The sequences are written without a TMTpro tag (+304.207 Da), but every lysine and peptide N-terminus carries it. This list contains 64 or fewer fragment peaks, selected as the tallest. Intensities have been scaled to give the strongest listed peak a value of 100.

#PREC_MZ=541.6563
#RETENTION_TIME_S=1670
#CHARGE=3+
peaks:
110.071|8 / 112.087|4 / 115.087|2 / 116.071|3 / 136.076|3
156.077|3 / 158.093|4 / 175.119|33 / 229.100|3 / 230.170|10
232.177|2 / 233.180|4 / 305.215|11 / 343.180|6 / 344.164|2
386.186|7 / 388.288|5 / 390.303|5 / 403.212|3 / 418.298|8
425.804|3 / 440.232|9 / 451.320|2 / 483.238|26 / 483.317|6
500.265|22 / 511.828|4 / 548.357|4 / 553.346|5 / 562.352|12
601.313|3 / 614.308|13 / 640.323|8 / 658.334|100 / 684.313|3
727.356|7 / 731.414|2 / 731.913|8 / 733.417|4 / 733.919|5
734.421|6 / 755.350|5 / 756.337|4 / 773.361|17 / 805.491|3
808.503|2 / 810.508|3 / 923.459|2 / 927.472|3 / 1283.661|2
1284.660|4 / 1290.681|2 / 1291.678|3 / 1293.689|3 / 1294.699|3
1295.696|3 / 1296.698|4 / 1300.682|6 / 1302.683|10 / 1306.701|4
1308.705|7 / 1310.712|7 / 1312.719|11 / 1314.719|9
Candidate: IKN[+0.9840]GTPPMR (very strong, 99%)
Elemental formula: C59[13C]14H125N15[15N]4O19S
Calculated monoisotopic mass: 1621.9471 Da
Bond coverage: 7 of 8
Source protein: Splicing factor 3B subunit 1 (SF3B1, O75533)
Protein positions: 504-512
Taxon: Homo sapiens
Identified fragments:
mz,ion
112.087,imm R-NH3
158.093,y1-NH3
175.119,y1
229.100,int(PM)
305.215,intact tag
386.186,y3-NH3
390.303,a1
403.212,y3
418.298,b1
425.804,b2²⁺
483.238,y4-NH3
483.317,b3²⁺
500.265,y4
511.828,b4²⁺
553.346,b5-H2O²⁺
562.352,b5²⁺
601.313,y5
640.323,y6-H2O
658.334,y6
755.350,y7-H2O
756.337,y7-NH3
773.361,y7

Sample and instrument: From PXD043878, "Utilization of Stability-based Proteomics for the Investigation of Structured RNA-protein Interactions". Derived from Homo sapiens. Experimental condition: strain: LNCaP; material: nuclear lysate. The proteins were cleaved with trypsin. The spectra come from Orbitrap Exploris 480, and fragmentation was by HCD.